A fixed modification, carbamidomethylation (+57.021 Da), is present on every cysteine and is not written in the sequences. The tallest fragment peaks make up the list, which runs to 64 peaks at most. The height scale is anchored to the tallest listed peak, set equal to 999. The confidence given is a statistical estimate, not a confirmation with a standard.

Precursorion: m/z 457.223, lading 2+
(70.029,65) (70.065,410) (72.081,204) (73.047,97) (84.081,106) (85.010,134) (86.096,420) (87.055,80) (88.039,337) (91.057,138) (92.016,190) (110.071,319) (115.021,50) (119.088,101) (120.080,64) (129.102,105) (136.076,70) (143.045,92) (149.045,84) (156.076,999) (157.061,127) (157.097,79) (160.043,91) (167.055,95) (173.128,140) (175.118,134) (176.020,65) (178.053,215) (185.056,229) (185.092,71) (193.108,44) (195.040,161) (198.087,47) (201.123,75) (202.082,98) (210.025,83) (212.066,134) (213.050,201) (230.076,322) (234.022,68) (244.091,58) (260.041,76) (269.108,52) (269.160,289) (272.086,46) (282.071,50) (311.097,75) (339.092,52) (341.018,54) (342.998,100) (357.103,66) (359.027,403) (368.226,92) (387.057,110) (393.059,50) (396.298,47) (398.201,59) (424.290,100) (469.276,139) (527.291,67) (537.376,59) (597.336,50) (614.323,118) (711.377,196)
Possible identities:
1. DNSGATVLH (confidence 99%)
Mods: none
Formula: C37H60N12O15
Monoisotopic mass: 912.4301 Da
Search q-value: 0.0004
Protein: Espin (Espn, Q9ET47)
Location: 101-109
Peptide ends: one end was not made by the enzyme
Peak identities:
(70.029,65)(unassigned) (70.065,410)(unassigned) (72.081,204)(Imm-V) (73.047,97)(unassigned) (84.081,106)(unassigned) (85.010,134)(unassigned) (86.096,420)(Imm-L/I) (87.055,80)(Imm-N) (88.039,337)(a1) (91.057,138)(unassigned) (92.016,190)(unassigned) (110.071,319)(Imm-H) (115.021,50)(unassigned) (119.088,101)(unassigned) (120.080,64)(unassigned) (129.102,105)(unassigned) (136.076,70)(unassigned) (143.045,92)(unassigned) (149.045,84)(unassigned) (156.076,999)(y1) (157.061,127)(unassigned) (157.097,79)(unassigned) (160.043,91)(unassigned) (167.055,95)(unassigned) (173.128,140)(internal-TV-CO) (175.118,134)(unassigned) (176.020,65)(unassigned) (178.053,215)(unassigned) (185.056,229)(unassigned) (185.092,71)(unassigned) (193.108,44)(unassigned) (195.040,161)(unassigned) (198.087,47)(unassigned) (201.123,75)(internal-TV) (202.082,98)(a2) (210.025,83)(unassigned) (212.066,134)(b2-H2O) (213.050,201)(b2-NH3) (230.076,322)(b2) (234.022,68)(unassigned) (244.091,58)(unassigned) (260.041,76)(unassigned) (269.108,52)(unassigned) (269.160,289)(y2) (272.086,46)(unassigned) (282.071,50)(unassigned) (311.097,75)(unassigned) (339.092,52)(unassigned) (341.018,54)(unassigned) (342.998,100)(unassigned) (357.103,66)(b4-NH3) (359.027,403)(unassigned) (368.226,92)(y3) (387.057,110)(unassigned) (393.059,50)(unassigned) (396.298,47)(unassigned) (398.201,59)(unassigned) (424.290,100)(unassigned) (469.276,139)(y4) (527.291,67)(unassigned) (537.376,59)(unassigned) (597.336,50)(y6) (614.323,118)(unassigned) (711.377,196)(unassigned)

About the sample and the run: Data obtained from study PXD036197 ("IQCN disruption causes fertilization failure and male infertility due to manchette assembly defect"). Source species: Mus musculus. Recorded for this sample: strain: C57BL/6J; material: testis; time: 8 weeks of age; extract: calmodulin immunoprecipitation eluate. Proteolytic enzyme: trypsin. Data were collected on Q Exactive HF. Note that fragments of known charge are reported as if singly charged.